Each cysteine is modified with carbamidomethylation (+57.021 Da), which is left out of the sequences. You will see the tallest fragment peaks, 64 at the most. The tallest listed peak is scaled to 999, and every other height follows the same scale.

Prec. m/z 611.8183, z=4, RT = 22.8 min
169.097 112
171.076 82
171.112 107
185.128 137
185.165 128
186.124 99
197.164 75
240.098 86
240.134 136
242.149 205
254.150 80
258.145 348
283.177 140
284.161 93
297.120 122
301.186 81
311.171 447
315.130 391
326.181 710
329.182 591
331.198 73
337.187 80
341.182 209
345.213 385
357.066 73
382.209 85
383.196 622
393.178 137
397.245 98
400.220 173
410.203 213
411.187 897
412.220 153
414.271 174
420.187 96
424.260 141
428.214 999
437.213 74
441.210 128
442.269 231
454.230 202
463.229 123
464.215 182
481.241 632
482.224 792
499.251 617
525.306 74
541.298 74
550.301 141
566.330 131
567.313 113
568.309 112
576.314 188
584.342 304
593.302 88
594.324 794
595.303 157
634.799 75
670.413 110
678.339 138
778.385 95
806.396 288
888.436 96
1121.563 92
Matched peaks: y3 +PTK 345.213 | y12 1121.563 | y14^2+ +PH 678.339 | y18^2+ 806.396 | b6 670.413
First choice: KIIVDTYGGAAPHGGGAFSGKDPTK (possible, 60%)

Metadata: In terms of species, the sample is from Caulobacter vibrioides. Sample conditions: strain: NA1000 derivative; material: cells; extract: anti-FLAG co-immunoprecipitation after formaldehyde crosslinking. The protease used was trypsin. The fragmentation method was HCD, and the measurements were made on Q Exactive Plus.